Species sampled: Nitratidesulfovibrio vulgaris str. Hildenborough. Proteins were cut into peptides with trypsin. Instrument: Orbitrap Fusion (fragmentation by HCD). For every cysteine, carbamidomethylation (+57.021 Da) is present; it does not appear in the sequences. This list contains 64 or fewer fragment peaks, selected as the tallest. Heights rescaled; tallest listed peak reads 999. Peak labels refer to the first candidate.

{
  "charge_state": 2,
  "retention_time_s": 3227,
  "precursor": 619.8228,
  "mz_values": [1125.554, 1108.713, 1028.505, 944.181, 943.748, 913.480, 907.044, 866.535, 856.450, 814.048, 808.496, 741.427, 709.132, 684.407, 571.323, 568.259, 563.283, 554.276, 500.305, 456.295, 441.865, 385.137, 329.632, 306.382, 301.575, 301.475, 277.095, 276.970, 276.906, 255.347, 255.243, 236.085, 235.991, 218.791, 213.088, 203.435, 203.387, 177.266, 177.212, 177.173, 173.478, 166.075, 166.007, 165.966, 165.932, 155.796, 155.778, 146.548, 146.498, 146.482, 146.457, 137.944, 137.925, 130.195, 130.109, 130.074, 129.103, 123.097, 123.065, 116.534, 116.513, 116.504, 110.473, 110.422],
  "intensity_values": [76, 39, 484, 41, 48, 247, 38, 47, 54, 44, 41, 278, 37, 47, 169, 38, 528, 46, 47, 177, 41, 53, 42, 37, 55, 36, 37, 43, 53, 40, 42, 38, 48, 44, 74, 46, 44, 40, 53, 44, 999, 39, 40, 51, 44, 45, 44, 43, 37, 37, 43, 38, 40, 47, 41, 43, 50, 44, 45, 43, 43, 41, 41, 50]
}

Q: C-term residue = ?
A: That is arginine (R).

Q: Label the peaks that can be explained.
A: 456.295 [y4]; 571.323 [y5]; 684.407 [y6]; 741.427 [y7]; 856.450 [y8]; 913.480 [y9]; 1028.505 [y10]; 1125.554 [y11]; 563.283 [y11^2]; 554.276 [y11-H2O^2]; 385.137 [int PDGN(+0.98)]

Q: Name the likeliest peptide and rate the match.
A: LPDGN(+0.98)GIDALPR
Probability correct: 99%

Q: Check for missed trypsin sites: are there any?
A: Count: 0.